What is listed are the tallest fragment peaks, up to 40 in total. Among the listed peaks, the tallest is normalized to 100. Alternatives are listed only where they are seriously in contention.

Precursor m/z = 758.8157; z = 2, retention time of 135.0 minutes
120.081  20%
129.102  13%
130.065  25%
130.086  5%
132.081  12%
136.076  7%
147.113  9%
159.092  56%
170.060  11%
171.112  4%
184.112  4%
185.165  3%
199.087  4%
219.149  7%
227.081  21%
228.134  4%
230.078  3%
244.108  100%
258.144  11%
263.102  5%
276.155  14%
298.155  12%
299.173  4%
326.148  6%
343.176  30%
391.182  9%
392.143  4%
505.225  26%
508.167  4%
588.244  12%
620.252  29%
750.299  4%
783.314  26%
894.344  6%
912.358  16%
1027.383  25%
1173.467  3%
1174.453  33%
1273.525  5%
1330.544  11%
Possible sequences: {"WGVFDEYN[+0.9840]NDEK": "90%", "WGVFDEYNN[+0.9840]DEK": "5%"}
Modified residues: deamidation on N8
Elemental formula: C68H89N15O25
Mass error: +1.0 ppm
Intensity explained: 78%
Bond coverage: 11 of 11
Source protein: Calcium-activated chloride channel regulator 1 (CLCA1, A8K7I4)
Organism: Homo sapiens
Residues whose order the peaks leave open: none
Ion assignments (best match): 120.081 Imm-F | 129.102 y1-H2O+ | 130.086 y1-NH3+ | 136.076 Imm-Y | 147.113 y1+ | 159.092 Imm-W | 230.078 int. N[+0.9840]N | 244.108 b2+ | 258.144 y2-H2O+ | 263.102 int. FD | 276.155 y2+ | 343.176 b3+ | 391.182 y3+ | 392.143 int. FDE | 505.225 y4+ | 508.167 int. YN[+0.9840]ND | 620.252 y5+ | 750.299 precursor-NH3++ | 783.314 y6+ | 894.344 y7-H2O+ | 912.358 y7+ | 1027.383 y8+ | 1174.453 y9+ | 1273.525 y10+ | 1330.544 y11+

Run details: The sample was taken from Homo sapiens. Recorded for this sample: material: colorectal tissue, microdissected cells (FFPE); clinical group: adenoma. Proteolytic enzyme: trypsin. Acquired with HCD fragmentation.